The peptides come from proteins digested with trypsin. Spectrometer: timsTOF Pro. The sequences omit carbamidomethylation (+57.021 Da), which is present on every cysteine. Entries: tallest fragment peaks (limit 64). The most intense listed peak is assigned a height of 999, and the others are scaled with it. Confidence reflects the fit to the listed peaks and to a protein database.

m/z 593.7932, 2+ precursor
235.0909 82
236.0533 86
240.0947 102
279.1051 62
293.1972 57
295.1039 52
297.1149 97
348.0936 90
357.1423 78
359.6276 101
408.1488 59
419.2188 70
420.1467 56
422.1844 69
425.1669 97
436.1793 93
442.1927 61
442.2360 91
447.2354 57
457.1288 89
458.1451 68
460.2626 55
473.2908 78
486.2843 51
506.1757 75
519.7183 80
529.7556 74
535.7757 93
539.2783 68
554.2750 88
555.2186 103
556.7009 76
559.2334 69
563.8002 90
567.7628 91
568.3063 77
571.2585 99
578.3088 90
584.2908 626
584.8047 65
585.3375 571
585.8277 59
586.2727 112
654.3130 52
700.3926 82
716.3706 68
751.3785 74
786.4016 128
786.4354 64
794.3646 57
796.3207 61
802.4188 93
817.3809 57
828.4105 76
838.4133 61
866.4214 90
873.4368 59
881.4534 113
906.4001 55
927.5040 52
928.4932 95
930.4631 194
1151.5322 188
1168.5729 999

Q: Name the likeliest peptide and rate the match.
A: QQGSSNPN(deam)VVR (probable, 85%) or another sequence or form (outside chance, 15%)

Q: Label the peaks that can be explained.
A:
- b(2)-17, 240.0947
- b(3)-17, 297.1149
- y(10)^2, 529.7556
- y(5)-17, 568.3063
- y(5), 585.3375
- y(7), 786.4016
- b(8)-18, 796.3207
- y(8), 873.4368
- y(9), 930.4631

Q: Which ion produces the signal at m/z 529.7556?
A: That peak, m/z 529.7556, is y(10)^2: the last 10 residues (QGSSNPNVVR), charge 2+.

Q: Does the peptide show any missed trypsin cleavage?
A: Count: 0.

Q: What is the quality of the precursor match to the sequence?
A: Theoretical m/z 593.7942; mass error -1.7 ppm.

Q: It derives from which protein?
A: TonB-dependent outer membrane receptor (CCNA_01034, A0A0H3C8G9), residues 881 to 891.